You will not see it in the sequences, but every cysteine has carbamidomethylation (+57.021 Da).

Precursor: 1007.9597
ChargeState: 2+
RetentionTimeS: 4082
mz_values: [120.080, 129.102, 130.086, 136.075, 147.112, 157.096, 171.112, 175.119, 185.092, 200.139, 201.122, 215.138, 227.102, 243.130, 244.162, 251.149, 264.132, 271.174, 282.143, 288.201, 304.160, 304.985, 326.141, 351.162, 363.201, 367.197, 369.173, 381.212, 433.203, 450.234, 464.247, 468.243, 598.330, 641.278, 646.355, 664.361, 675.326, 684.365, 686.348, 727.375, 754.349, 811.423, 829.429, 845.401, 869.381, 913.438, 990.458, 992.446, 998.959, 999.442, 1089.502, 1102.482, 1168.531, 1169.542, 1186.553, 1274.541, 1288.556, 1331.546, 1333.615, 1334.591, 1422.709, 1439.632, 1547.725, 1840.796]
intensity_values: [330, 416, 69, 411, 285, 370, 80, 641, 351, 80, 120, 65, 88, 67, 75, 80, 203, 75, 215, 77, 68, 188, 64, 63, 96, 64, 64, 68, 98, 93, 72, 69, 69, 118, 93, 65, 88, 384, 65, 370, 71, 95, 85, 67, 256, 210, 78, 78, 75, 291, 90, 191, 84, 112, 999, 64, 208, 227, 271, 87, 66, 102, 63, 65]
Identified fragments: y(1) +R (175.119); y(2) +L (288.201); y(4) +FY (598.330); y(5) +E (727.375); y(8) +MED (1102.482); y(10) +ND (1331.546); b(6) (684.365); b(8) +ND (913.438); b(11) +MED (1288.556); b(15) (1840.796); y(2)-NH3 (271.174); b(3)-NH3 (326.141); precursor-H2O 2+ (998.959); precursor-NH3 2+ (999.442); imm(F) (120.080); imm(Y) (136.075)
Rank 1: RGEIIDNDMEDEFYLR
Certainty: fairly high, 90%
Other contenders: none close
Mods: none
Theoretical neutral mass: 2013.9102 Da
Error: -2.7 ppm
Backbone bonds with an ion: 6 of 15
Precursor neutral mass: 2013.905 Da
Stretches of unproven order: R1-D6, N7-D8, M9-D11, F13-Y14

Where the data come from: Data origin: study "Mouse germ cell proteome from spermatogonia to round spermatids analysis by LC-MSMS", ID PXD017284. The sample analysed here came from Mus musculus. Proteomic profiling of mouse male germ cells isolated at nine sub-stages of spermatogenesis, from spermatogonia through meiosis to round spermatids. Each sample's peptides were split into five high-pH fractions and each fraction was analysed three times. Sample conditions: material: male germ cells; fraction: fraction 1. The protein sample was treated with trypsin for digestion. Fragmentation was carried out by HCD, with Q Exactive HF as the instrument.